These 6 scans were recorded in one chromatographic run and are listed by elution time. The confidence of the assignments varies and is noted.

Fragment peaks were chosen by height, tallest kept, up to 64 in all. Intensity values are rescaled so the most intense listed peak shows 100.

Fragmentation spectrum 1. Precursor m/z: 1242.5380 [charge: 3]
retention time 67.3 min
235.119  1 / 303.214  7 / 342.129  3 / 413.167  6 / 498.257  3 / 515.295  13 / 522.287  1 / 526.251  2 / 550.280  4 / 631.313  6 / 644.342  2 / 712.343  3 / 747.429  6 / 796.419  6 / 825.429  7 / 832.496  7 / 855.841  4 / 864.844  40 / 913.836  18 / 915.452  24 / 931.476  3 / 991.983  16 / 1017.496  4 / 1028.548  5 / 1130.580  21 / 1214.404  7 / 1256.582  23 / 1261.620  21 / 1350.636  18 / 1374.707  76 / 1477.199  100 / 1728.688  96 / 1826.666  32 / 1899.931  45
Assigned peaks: 303.214: y2, 515.295: y4, 1826.666: y15, 913.836: y15^2+, 550.280: b5, 931.476: b9, 1261.620: b12, 631.313: b12^2+, 1374.707: b13, 1899.931: b18, 1728.688: y15-98, 864.844: y15-98^2+, 522.287: a5, 235.119: int(PH), 342.129: int(PED), 413.167: int(PEDA), 526.251: int(PEDAI)
Proposed peptide: MLPHAPGVQMQAIPEDAIPEES(+79.97)GDEDEEDPDKR
Reliability: 0.60
Measured neutral mass: 3724.592 Da

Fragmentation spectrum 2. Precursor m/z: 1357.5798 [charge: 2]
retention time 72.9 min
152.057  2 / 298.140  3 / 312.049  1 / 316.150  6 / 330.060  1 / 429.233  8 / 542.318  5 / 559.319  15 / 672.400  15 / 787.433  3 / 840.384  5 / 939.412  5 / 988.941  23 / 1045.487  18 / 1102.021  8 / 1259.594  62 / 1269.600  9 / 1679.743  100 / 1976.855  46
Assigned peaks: 559.319: y5, 672.400: y6, 787.433: y7, 1269.600: y11, 316.150: b3, 429.233: b4, 542.318: b5, 1679.743: y15-98, 840.384: y15-98^2+, 298.140: b3-18
Proposed peptide: DTVIIVS(+79.97)EPS(+79.97)EDEESHDLPSVTR
Reliability: 0.85
Monoisotopic mass: 2713.1409 Da
Measured neutral mass: 2713.145 Da

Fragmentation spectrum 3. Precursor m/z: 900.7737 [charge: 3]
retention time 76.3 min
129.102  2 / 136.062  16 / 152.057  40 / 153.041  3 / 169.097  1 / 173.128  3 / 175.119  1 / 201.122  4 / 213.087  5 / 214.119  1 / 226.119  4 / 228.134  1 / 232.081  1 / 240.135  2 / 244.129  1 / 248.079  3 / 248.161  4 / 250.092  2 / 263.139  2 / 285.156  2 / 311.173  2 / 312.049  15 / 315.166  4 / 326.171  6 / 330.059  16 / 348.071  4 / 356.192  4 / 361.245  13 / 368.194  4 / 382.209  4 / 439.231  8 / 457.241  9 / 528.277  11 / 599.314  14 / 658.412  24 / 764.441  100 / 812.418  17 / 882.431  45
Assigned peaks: 248.161: y2, 361.245: y3, 658.412: y6, 882.431: y8, 244.129: b3, 315.166: b4, 457.241: b6, 528.277: b7, 599.314: b8, 812.418: b11, 129.102: y1-18, 226.119: b3-18, 368.194: b5-18, 439.231: b6-18, 214.119: int(AAA), 285.156: int(AAAA)
Proposed peptide: ATAAAAAAAAAASVASASSSSTAGS(+79.97)PTVLTK
Reliability: 0.85
Monoisotopic mass: 2699.3015 Da
Measured neutral mass: 2699.299 Da

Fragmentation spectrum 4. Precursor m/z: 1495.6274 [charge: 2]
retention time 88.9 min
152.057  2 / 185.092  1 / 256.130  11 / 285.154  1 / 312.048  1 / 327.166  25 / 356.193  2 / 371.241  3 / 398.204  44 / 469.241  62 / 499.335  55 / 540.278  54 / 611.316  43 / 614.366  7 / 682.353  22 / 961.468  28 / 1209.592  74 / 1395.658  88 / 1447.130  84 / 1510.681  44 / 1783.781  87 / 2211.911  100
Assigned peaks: 499.335: y4, 614.366: y5, 1209.592: y10, 1395.658: y12, 1510.681: y13, 185.092: b2, 256.130: b3, 327.166: b4, 398.204: b5, 469.241: b6, 540.278: b7, 611.316: b8, 682.353: b9, 285.154: int(AAAA)
Proposed peptide: (+42.01)-AAAAAAAAAAGDS(+79.97)DSWDADTFSMEDPVRK
Reliability: 0.90
Runners-up: (+42.01)-AAAAAAAAAAGDSDS(+79.97)WDADTFSMEDPVRK - 0.05
Monoisotopic mass: 2989.2437 Da
Measured neutral mass: 2989.240 Da

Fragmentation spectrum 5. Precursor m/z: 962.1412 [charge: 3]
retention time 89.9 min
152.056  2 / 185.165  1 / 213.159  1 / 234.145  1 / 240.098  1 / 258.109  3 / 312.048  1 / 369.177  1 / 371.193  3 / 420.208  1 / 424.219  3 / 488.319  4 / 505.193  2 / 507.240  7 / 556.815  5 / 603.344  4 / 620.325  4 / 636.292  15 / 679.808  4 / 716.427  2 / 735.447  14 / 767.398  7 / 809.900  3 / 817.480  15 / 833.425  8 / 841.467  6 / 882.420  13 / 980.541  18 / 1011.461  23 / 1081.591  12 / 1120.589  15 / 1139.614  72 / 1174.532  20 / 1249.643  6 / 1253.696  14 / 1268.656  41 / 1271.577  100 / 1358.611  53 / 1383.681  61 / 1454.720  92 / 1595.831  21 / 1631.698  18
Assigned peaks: 234.145: y2, 420.208: y4, 507.240: y5, 620.325: y6, 767.398: y7, 882.420: y8, 1011.461: y9, 1174.532: y10, 1271.577: y11, 636.292: y11^2+, 1358.611: y12, 679.808: y12^2+, 1631.698: y15, 213.159: b2, 833.425: b7, 1253.696: b11, 735.447: b7-98, 1595.831: b15-18, 185.165: a2, 505.193: int(PYED)
Proposed peptide: VLS(+79.97)PLRSPPLLGSESPYEDFLSADSK
Reliability: 0.75
Runners-up: VLSPLRS(+79.97)PPLLGSESPYEDFLSADSK - 0.20
Measured neutral mass: 2883.402 Da

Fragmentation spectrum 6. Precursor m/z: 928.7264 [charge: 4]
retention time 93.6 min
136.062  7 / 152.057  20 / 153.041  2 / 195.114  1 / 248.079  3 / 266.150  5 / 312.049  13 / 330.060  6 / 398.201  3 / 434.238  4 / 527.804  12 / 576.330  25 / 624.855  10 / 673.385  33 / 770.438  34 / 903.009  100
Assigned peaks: 527.804: y10^2+, 576.330: y11^2+, 624.855: y12^2+, 673.385: y13^2+, 770.438: y15^2+, 903.009: y18^2+, 398.201: b5, 195.114: int(PP), 266.150: int(PAP), 434.238: int(PAPPA)
Proposed peptide: APTGAPS(+79.97)PGPPS(+79.97)PGPVVLPAPPAPPPPPPPPPPLPPSR
Reliability: 0.55
Measured neutral mass: 3710.876 Da

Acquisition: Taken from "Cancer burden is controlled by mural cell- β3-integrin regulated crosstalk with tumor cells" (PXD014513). The sample analysed here came from Mus musculus. The study asks how beta3-integrin on mural cells (pericytes) controls paracrine crosstalk with tumor cells. Phosphoproteomes were compared between wild-type and beta3-integrin-null pericytes, and between B16F0 melanoma cells treated for 24 hours with conditioned medium from wild-type or beta3-integrin-null pericytes. For digestion, trypsin was used. Instrument: Q Exactive Plus.